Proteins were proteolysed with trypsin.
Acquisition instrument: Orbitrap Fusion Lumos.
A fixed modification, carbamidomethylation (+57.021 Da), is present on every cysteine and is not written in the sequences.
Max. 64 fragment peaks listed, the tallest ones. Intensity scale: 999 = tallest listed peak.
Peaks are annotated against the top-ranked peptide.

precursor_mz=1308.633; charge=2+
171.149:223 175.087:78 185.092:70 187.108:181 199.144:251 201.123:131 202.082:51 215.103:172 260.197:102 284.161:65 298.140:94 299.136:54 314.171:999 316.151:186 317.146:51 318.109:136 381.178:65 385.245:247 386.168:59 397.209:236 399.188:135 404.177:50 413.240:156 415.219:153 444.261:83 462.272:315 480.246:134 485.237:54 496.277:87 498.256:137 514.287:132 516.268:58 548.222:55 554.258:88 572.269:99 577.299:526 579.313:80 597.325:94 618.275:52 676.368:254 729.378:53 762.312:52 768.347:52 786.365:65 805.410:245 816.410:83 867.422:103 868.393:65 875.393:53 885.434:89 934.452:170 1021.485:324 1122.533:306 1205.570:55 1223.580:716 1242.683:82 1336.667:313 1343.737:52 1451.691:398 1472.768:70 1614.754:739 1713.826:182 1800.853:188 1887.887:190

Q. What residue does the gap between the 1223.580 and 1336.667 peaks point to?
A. The match is leucine or isoleucine (L/I): gap 113.087, residue mass 113.084.

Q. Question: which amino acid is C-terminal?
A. Lysine (K).

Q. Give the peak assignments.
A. 314.171 b_3 | 1614.754 y_13 | 1223.580 y_10 | 577.299 y_4 | 1451.691 y_12 | 1021.485 y_8 | 462.272 y_3 | 1336.667 y_11 | 1122.533 y_9 | 676.368 y_5 | 199.144 b_2 | 385.245 a_4 | 805.410 y_6 | 171.149 a_2 | 1887.887 y_16 | 1800.853 y_15 | 316.151 internal DVT | 1713.826 y_14 | 187.108 internal SV | 215.103 internal VD | 934.452 y_7 | 413.240 b_4 | 415.219 internal VDVT | 318.109 internal DW(ox) | 514.287 b_5 | 201.123 internal VT | 260.197 y_2 | 298.140 internal DVT-18 | 597.325 b_6-18 | 885.434 b_9-18 | 496.277 b_5-18 | 816.410 b_8 | 444.261 y_3-18 | 1205.570 y_10-18 | 299.136 internal TTN-18 | 729.378 b_7 | 202.082 internal NS | 317.146 internal TTN | 404.177 internal TTNS

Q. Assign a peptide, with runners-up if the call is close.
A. VVDVTTNSSVYDITTSEEVDW(ox)LK (confidence 90%)

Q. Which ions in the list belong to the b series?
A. b2, b3, b4, b5, b7 and b8.

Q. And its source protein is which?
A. BACON domain-containing protein (CTM59_04120, A0A2M8TMX7), residues 136 to 158; number of other genes with the same peptide: 11.

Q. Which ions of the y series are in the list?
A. y2, y3, y4, y5, y6, y7, y8, y9, y10, y11, y12, y13, y14, y15 and y16.